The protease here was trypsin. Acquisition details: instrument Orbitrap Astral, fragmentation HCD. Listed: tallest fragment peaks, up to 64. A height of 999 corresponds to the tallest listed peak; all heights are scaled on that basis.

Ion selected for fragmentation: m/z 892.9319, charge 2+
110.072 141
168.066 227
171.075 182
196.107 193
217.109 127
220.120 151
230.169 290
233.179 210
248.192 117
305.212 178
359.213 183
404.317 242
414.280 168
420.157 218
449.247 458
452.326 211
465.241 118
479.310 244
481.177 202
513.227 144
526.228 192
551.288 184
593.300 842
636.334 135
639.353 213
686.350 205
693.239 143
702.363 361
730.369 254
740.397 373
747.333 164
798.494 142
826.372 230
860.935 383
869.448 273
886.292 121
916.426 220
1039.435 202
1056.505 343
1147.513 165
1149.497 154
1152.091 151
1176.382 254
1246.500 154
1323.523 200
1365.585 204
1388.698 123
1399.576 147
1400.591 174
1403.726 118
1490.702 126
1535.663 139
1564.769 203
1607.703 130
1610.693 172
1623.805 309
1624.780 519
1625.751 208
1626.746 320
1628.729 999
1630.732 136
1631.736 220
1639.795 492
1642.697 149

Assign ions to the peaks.
110.072: Imm-H
305.212: cleaved tag
465.241: b1
593.300: b2
702.363: a3
730.369: b3
740.397: y3
869.448: y4
916.426: b5

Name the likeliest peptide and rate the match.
{"[TMTpro]-C[Carbamidomethyl]QHGEEEC[Carbamidomethyl]K[TMTpro]": "confident"}

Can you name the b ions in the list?
b1, b2, b3 and b5.

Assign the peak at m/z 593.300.
It is b2 at m/z 593.300: the first 2 residues (CQ), charge 1+.

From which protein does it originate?
Gamma-interferon-inducible lysosomal thiol reductase (IFI30, P13284), residues 117 to 125.

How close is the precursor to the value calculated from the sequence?
Compared with the calculated m/z (892.9312), the error amounts to +0.8 ppm.